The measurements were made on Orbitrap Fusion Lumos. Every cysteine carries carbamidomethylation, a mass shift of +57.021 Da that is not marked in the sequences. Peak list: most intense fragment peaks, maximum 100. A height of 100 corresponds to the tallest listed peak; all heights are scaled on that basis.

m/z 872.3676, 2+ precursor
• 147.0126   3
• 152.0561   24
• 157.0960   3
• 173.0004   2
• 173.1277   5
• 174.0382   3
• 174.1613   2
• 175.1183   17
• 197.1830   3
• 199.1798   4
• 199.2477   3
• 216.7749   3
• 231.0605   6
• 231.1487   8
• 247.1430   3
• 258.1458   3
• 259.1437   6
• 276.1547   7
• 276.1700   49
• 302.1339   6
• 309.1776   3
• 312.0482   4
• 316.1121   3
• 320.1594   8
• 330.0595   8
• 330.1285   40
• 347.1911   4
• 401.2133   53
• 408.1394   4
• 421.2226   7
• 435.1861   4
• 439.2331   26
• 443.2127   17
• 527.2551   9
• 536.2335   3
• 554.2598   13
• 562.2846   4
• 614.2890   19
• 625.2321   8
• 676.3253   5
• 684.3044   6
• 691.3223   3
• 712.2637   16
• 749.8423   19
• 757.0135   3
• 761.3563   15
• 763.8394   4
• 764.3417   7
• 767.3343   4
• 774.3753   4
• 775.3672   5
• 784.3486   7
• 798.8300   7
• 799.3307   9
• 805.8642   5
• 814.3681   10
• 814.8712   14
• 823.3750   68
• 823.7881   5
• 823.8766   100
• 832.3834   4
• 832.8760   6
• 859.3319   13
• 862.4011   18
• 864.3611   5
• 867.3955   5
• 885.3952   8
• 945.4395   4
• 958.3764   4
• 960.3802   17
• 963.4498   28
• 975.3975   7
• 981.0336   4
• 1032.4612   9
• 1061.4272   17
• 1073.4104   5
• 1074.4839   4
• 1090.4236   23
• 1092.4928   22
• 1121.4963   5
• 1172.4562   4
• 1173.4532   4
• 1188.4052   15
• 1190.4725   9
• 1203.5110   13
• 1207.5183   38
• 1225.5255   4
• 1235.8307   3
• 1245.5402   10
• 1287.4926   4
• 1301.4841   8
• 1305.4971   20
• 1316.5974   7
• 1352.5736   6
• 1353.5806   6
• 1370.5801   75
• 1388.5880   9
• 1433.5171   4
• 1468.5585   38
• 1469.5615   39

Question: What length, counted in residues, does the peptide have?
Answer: Length: 14 residues.

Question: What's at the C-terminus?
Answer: Arginine (R)

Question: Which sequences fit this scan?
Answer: FKYDETTFSGS[Phospho]PER (prob. 99%)

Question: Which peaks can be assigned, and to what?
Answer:
175.1183: y1
259.1437: b2-NH3
276.1700: b2
401.2133: y3
408.1394: internal YDE
421.2226: b3-H2O
439.2331: b3
527.2551: y5-H3PO4
536.2335: internal KYDE
554.2598: b4
614.2890: y6-H3PO4
625.2321: y5
712.2637: y6
749.8423: y13-H3PO4²⁺
761.3563: y7-H3PO4
784.3486: b6
798.8300: y13²⁺
799.3307: y13²⁺ 13C
823.3750: prec-H3PO4²⁺
823.8766: prec-H3PO4²⁺ 13C
859.3319: y7
862.4011: y8-H3PO4
885.3952: b7
960.3802: y8
963.4498: y9-H3PO4
1032.4612: b8
1061.4272: y9
1092.4928: y10-H3PO4
1172.4562: y10-H2O
1173.4532: y10-NH3
1190.4725: y10
1207.5183: y11-H3PO4
1245.5402: b11-H3PO4
1287.4926: y11-H2O
1305.4971: y11
1370.5801: y12-H3PO4
1468.5585: y12
1469.5615: y12 13C

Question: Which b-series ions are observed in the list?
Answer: b2, b3, b4, b6, b7 and b8.